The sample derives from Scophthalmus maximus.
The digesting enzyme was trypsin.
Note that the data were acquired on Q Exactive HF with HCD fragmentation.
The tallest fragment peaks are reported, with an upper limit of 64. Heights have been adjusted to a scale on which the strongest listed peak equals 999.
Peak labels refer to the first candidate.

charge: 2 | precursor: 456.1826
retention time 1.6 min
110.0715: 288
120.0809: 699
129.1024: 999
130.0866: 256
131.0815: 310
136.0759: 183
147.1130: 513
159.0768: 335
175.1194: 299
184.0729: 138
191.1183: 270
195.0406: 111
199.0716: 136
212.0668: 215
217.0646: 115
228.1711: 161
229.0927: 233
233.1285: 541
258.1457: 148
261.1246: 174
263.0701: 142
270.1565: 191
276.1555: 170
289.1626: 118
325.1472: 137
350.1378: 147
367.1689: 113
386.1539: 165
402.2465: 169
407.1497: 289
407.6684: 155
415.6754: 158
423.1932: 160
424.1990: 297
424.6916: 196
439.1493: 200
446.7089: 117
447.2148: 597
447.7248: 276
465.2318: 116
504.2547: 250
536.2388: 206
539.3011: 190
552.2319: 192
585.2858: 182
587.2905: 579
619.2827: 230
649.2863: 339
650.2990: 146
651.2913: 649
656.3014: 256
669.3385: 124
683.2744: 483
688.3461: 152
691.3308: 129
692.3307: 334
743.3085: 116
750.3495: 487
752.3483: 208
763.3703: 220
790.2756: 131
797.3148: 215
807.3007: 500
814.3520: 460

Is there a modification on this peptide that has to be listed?
Yes. Mods: oxidation on M5.

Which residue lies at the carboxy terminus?
Residue: lysine (K).

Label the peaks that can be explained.
y1-18 129.1024, y1-17 130.0866, y1 147.1130, b2-17 212.0668, b2 229.0927, y2-18 258.1457, y2 276.1555, y3 423.1932, y4 552.2319, y5 683.2744, y6 797.3148

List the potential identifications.
1. NNMEM[Oxidation]EK (90%)
2. NNM[Oxidation]EMEK (5%)
The fragments leave the site open.

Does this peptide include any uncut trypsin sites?
It has none.

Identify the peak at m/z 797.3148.
m/z 797.3148 is identified as y6, representing the last 6 residues (NMEMEK), charge 1+.